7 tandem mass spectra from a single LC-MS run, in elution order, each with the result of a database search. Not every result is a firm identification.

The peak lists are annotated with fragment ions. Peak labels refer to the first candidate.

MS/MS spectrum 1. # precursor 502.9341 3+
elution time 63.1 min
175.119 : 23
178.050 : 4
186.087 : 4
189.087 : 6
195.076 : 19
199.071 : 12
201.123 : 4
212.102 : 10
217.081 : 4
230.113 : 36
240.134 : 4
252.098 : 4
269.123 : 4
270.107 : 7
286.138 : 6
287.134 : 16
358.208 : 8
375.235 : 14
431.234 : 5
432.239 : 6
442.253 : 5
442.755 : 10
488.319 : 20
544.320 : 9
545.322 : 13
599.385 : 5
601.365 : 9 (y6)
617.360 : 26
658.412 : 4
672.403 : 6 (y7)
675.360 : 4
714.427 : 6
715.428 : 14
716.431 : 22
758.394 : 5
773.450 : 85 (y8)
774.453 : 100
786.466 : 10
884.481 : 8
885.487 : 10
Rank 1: FGAQTGTATAGQVAVK
Estimated confidence: 60%
Not ruled out: none of these 40%
Observed mass: 1505.780 Da
Likely interfering peptide: TQGVEITVR (2+), giving 175.119 y1, 230.113 b2, 287.134 b3, 375.235 y3, 488.319 y4, 617.360 y5, 716.431 y6

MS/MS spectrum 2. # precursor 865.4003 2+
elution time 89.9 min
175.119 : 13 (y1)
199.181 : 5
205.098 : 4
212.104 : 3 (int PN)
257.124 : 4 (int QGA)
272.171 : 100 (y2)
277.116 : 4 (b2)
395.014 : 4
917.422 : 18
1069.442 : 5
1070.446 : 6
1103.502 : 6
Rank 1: EFLPNHSQGAFDDPR
Estimated confidence: 60%
Not ruled out: none of these 40%
Observed mass: 1728.786 Da

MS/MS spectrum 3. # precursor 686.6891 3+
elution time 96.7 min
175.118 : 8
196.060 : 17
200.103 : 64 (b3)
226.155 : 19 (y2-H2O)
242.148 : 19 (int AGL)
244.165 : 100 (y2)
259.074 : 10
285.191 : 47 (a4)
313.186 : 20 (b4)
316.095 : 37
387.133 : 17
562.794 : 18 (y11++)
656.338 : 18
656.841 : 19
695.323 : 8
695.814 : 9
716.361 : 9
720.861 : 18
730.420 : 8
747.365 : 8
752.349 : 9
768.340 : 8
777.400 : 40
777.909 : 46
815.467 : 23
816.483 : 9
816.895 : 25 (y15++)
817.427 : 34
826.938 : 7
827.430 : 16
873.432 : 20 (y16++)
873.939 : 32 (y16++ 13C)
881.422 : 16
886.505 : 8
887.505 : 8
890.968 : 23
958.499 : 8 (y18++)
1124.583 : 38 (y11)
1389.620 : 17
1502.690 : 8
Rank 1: AAGLLDQQHPGHSFGANIPK
Estimated confidence: 90%
Precursor error: +0.6 ppm; Observed mass: 2057.045 Da

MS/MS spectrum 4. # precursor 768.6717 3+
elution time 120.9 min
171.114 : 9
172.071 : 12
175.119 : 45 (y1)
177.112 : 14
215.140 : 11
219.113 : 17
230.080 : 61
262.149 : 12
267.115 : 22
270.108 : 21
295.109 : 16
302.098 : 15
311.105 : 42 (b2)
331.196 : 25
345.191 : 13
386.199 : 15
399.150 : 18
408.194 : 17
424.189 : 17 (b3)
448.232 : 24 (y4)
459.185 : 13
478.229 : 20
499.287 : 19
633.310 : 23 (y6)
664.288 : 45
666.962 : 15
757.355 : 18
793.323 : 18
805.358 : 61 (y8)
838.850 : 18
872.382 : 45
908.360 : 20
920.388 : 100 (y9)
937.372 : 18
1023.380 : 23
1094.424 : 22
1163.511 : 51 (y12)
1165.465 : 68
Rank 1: YM[Oxidation]LVDGQGNFGSVDGDNAAAMR
Estimated confidence: 90%
Precursor error: -0.6 ppm; Observed mass: 2302.993 Da

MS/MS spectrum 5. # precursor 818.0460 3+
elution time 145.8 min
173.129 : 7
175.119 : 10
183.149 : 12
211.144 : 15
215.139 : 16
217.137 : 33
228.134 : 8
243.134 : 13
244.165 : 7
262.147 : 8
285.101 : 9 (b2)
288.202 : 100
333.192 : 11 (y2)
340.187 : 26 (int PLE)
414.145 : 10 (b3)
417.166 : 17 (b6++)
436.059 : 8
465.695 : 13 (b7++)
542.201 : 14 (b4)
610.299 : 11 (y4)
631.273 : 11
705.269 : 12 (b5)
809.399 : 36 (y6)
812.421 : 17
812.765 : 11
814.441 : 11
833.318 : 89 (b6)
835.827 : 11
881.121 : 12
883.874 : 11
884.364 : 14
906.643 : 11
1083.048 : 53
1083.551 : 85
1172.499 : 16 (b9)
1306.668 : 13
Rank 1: M[Oxidation]HEQYQPLEIETQAQNYWK
Estimated confidence: 99%
Precursor error: -0.1 ppm; Observed mass: 2451.116 Da

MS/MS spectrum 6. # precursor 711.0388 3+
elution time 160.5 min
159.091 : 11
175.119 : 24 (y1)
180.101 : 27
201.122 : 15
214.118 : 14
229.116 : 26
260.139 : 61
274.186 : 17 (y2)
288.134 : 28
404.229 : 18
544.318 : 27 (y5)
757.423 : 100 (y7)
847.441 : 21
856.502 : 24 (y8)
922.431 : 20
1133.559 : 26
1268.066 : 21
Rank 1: LMLQQM[Oxidation]IDASQVNVNGVVR
Estimated confidence: 50%
Not ruled out: LM[Oxidation]LQQMIDASQVNVNGVVR 40%
Observed mass: 2130.095 Da

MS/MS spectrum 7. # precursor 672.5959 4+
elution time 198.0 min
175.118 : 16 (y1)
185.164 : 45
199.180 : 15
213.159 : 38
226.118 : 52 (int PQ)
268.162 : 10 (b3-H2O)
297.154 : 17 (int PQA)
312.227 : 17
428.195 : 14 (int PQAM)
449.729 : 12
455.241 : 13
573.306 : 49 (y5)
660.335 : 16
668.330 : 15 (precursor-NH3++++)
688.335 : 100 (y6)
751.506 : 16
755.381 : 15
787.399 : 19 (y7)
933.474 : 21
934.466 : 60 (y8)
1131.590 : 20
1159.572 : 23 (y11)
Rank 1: VSVPQAMLAFQELNPGAFVDGNINR
Estimated confidence: 90%
Precursor error: +0.3 ppm; Observed mass: 2686.354 Da

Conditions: The sample originates from Pseudomonas aeruginosa PAO1. Cell pellets lysed in HEPES/SDS, benzonase, DTT/iodoacetamide, magnetic bead (SP3-like) clean-up, trypsin digestion; C18 nanoLC 240-min gradient on Q Exactive, DDA top10 and DIA 24 m/z windows. Experimental condition: material: cells; medium: M9 minimal medium; time: 16 h (mid-log phase). Enzyme: trypsin. Instrument used: Q Exactive.